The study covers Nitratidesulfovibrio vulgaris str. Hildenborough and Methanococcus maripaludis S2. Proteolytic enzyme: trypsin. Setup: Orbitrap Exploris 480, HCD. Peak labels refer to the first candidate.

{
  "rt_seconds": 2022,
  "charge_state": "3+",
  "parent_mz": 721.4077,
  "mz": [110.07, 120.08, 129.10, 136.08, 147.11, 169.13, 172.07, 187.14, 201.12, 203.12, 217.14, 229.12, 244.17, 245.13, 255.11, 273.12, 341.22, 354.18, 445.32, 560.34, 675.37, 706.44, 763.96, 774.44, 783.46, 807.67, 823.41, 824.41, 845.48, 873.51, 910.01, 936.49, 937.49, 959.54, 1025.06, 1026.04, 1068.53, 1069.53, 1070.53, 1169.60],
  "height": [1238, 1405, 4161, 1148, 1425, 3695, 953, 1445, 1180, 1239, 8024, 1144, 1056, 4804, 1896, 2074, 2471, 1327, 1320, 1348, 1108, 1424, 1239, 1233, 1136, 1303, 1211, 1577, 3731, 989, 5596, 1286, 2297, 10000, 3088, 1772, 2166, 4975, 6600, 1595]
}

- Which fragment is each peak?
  {"147.11": "y1", "445.32": "y4", "560.34": "y5", "675.37": "y6", "774.44": "y7", "873.51": "y8", "706.44": "y13++", "763.96": "y14++", "845.48": "y15++", "910.01": "y16++", "959.54": "y17++", "1025.06": "y18++", "245.13": "b2", "129.10": "y1-H2O", "217.14": "a2", "201.12": "VE-CO internal", "229.12": "VE internal", "136.08": "imm(Y)"}

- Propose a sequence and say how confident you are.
  IMVEYDIGRVLVVDDGKLK
Estimated confidence: 0.99

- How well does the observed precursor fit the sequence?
  The calculated value is m/z 721.4012, and the resulting error is +9.1 ppm.

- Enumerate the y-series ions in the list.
  y1, y4, y5, y6, y7, y8, y13, y14, y15, y16, y17 and y18.

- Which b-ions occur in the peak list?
  b2.

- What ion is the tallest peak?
  That's y17++ at m/z 959.54, in other words the last 17 residues (VEYDIGRVLVVDDGKLK), charge 2+.